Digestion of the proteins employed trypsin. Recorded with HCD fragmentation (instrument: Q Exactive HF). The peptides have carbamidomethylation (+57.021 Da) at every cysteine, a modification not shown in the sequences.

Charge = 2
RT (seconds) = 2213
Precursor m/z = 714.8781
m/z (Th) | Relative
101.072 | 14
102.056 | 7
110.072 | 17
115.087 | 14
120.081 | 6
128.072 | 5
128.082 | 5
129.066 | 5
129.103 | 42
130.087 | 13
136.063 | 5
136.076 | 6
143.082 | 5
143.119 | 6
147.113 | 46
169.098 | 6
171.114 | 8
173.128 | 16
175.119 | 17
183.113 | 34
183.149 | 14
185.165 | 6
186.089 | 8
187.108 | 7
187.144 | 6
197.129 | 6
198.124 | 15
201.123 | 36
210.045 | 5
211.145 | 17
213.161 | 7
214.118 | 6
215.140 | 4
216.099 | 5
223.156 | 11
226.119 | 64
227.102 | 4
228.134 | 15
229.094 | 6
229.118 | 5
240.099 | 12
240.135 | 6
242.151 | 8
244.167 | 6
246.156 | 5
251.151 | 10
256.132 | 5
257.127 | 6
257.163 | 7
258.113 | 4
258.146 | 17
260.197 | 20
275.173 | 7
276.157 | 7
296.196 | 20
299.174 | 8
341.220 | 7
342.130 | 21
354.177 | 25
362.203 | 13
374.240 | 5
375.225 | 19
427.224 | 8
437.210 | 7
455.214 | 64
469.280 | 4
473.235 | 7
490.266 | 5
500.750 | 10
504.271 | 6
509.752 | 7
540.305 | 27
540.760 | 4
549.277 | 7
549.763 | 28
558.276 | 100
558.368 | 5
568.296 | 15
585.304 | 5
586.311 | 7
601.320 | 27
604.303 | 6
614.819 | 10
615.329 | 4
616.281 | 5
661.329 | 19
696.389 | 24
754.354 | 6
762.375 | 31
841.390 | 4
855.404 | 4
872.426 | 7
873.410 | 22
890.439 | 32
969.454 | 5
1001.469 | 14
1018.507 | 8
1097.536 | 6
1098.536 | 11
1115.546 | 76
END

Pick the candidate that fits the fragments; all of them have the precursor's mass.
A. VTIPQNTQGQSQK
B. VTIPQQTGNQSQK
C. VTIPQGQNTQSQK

B

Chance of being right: 99%
Assignments:
147.113  y1
275.173  y2
362.203  y3
490.266  y4
604.303  y5
661.329  y6
762.375  y7
890.439  y8
1018.507  y9
509.752  y9++
1115.546  y10
558.276  y10++
614.819  y11++
201.123  b2
129.103  y1-H2O
130.087  y1-NH3
257.163  y2-H2O
258.146  y2-NH3
473.235  y4-NH3
872.426  y8-H2O
873.410  y8-NH3
437.210  y8-NH3++
1001.469  y9-NH3
500.750  y9-H2O++
1097.536  y10-H2O
549.277  y10-H2O++
549.763  y10-NH3++
183.113  b2-H2O
296.196  b3-H2O
173.128  a2
183.149  int(IP-CO)
187.144  int(TI-CO)
197.129  int(TI-H2O)
198.124  int(PQ-CO)
211.145  int(IP)
215.140  int(TI)
216.099  int(QS)
226.119  int(PQ)
257.127  int(QQ)
354.177  int(PQQ)
101.072  immonium Q